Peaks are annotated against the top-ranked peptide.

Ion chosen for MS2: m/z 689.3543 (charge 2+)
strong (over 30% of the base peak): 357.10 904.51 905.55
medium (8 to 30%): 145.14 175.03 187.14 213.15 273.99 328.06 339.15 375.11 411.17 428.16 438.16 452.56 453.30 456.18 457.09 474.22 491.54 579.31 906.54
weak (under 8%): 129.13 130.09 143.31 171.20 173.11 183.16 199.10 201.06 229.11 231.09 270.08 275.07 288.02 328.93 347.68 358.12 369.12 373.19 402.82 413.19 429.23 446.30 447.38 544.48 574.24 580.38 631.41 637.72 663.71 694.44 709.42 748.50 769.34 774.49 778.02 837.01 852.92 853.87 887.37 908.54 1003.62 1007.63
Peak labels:
mz,ion
145.14,b2
175.03,y1
273.99,b3
347.68,y6++
357.10,b4-H2O
358.12,b4-H2O 13C
375.11,b4
446.30,a5
456.18,b5-H2O
457.09,b5-H2O 13C
474.22,b5
579.31,y5
694.44,y6
887.37,y8-NH3
904.51,y8
1003.62,y9
Likeliest peptide: SGETVPIDAAYVR - 99%
Mods: none
Theoretical neutral mass: 1376.6936 Da
Error: +0.3 ppm
Share of listed intensity explained: 42%
Bond coverage: 7 of 12
Precursor neutral mass: 1376.694 Da

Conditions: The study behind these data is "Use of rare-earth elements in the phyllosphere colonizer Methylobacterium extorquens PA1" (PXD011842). This one is from Methylorubrum extorquens PA1. Experimental condition: strain: PA1; material: bacterial cells; setting: in planta (Arabidopsis thaliana phyllosphere). Digestion of the proteins employed trypsin. The mass spectrometer used was Orbitrap Fusion, with HCD as the fragmentation method. Expect fragment mass errors of up to 0.5 m/z.